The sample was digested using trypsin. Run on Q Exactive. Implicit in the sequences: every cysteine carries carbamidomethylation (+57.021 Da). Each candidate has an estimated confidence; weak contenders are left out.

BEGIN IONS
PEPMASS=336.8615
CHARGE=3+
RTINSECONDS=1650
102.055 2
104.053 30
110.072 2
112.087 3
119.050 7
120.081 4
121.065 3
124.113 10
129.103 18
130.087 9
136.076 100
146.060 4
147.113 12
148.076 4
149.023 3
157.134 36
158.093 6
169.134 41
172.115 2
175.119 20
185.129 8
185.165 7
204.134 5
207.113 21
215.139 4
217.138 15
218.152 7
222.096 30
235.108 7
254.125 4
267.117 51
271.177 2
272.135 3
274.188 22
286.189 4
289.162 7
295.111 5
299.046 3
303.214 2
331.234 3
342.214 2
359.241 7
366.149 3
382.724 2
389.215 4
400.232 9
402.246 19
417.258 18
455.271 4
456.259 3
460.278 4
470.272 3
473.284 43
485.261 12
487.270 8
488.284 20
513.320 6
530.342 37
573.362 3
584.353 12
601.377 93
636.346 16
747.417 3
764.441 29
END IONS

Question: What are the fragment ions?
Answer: y1 +K 147.113, y2 +R 303.214, y3 +N 417.258, y4 +L 530.342, y5 +A 601.377, y6 +Y 764.441, y6(2+) 382.724, y1-H2O 129.103, y1-NH3 130.087, y2-NH3 286.189, y3-NH3 400.232, y5-NH3 584.353, y6-NH3 747.417, a2 217.138, internal AL-CO 157.134, internal AL 185.129, internal YA-CO 207.113, internal YA 235.108, internal MY-CO 267.117, internal MY 295.111, internal MYA 366.149, internal ALNR 455.271, imm. M 104.053, imm. R-NH3 112.087, imm. Y 136.076

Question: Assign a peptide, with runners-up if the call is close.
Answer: IMYALNRK
Confidence: almost certain, 99%
Other possibilities: none found

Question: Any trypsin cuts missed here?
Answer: Cleavage did not occur after R7; the total is 1.

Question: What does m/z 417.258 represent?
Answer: Assignment for m/z 417.258: y3, i.e. the last 3 residues (NRK), charge 1+.